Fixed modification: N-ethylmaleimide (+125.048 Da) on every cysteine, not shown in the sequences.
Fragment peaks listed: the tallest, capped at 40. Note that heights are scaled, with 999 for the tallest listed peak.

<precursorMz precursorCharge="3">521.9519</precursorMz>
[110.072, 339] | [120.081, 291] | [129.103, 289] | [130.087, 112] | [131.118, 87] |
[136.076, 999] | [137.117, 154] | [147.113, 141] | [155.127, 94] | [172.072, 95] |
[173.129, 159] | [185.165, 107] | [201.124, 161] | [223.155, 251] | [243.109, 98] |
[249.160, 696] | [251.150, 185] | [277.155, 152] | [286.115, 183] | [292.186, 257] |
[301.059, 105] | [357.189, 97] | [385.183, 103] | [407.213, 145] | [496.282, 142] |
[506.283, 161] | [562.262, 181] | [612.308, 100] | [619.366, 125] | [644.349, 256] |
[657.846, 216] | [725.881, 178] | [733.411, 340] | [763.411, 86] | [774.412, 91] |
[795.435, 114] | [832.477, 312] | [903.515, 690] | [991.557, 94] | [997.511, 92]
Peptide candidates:
* LYGNNVAVNLVDHK(+8) 99%
Formula: C63[13C]6H110N18[15N]2O21 | Intensity explained: 64% | Cleavages seen: 11 of 13 | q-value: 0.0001 | Protein's organism: Drosophila melanogaster
Peak identities: 110.072: immonium H | 136.076: immonium Y | 137.117: y1-H2O | 155.127: y1 | 172.072: internal-GN | 249.160: a2 | 277.155: b2 | 286.115: internal-GNN | 292.186: y2 | 385.183: internal-GNNV | 407.213: y3 | 506.283: y4 | 562.262: b5 | 619.366: y5 | 644.349: y12^2 | 725.881: y13^2 | 733.411: y6 | 832.477: y7 | 903.515: y8

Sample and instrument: Organism of origin: Drosophila melanogaster. Peptides were generated by digestion with trypsin. Measured on Q Exactive Plus (HCD).